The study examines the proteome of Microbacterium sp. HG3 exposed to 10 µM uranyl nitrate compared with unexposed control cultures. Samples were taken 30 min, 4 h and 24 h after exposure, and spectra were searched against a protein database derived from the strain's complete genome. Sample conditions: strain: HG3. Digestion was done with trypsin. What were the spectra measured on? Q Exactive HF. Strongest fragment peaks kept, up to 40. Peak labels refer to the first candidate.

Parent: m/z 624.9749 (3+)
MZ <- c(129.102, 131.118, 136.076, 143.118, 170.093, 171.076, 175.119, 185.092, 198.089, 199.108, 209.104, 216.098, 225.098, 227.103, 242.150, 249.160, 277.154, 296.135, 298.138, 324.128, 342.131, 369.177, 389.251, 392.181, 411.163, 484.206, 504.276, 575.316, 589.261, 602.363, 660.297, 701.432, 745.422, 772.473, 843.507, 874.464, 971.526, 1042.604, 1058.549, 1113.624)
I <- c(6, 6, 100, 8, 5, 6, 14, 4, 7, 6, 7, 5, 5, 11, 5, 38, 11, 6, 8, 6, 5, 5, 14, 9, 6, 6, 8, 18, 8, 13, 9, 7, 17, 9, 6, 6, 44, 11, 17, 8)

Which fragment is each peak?
y(1) = 175.12; y(3) = 389.25; y(4) = 504.28; y(5) = 575.32; y(7) = 745.42; y(8) = 874.46; y(9) = 971.53; y(10) = 1058.55; b(2) = 216.10; b(2)-H2O = 198.09; b(5)-H2O = 589.26; b(6)-H2O = 660.30; internal SP = 185.09; internal PE-CO = 199.11; internal AH = 209.10; internal HS = 225.10; internal PE = 227.10; internal GLA = 242.15; internal AHS = 296.14; internal DAH = 324.13; internal DAHS = 411.16; imm. Y = 136.08

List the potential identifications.
QSYLDAHSPEGLADTLR, confident, 99%
Likely interfering peptide: YLDPEAAAAGAAAVAAQGKK (3+, m/z 625.00): b(2) = 277.15; b(3) = 392.18; y(6) = 602.36; y(7) = 701.43; y(8) = 772.47; y(9) = 843.51; y(12) = 1042.60